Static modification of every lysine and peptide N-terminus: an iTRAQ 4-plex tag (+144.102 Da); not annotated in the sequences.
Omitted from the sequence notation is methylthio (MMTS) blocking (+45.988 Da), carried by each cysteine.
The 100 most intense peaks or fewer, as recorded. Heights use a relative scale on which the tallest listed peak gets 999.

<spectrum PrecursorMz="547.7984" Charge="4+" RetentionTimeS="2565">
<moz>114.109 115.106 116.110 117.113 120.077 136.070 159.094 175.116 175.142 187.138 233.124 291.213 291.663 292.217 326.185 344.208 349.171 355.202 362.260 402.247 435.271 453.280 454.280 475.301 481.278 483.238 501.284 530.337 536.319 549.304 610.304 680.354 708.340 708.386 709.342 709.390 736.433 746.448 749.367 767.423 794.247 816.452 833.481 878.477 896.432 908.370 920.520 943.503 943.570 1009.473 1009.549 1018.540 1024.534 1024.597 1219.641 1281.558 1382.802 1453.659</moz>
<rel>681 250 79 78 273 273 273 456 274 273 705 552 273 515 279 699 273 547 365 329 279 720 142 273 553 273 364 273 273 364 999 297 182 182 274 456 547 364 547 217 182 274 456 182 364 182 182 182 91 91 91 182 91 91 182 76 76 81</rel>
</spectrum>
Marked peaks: y1 +R (175.116) | y3 +LF (435.271) | y4 +T (536.319) | y6 +SL (736.433) | y7 +P (833.481) | y8 +S (920.520) | b3 +GAA (344.208) | b5 +HE (610.304) | y7-NH3 (816.452) | tag reporter (114.109) | tag reporter (115.106) | tag reporter (116.110) | tag reporter (117.113)
Putative peptide: GAAHEVPYTTPSPSLTLFR
Probability correct: 0.90
PTMs: only the fixed ones; Elemental formula: C97[13C]3H154N25[15N]O29; Calculated monoisotopic mass: 2187.1446 Da; Error: +9.1 ppm; Matched intensity: 29%; Bonds covered: 8 of 18; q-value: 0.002; Protein: Carboxypeptidase (COLO4_23040, A0A1R3IIM8); Location: 550-568; Species: Corchorus olitorius

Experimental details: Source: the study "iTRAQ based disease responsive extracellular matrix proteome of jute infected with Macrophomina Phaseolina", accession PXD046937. Species sampled: Corchorus olitorius. Sample details: run type: fraction series; material: seedling extracellular matrix; extract: CaCl2-extracted cell wall proteins; itraq mix: uninfected control (114), Macrophomina phaseolina infected 24 h (115), 48 h (116), 96 h (117); fraction: SCX fraction 3. Proteolysis: trypsin. Data were collected on TripleTOF 6600.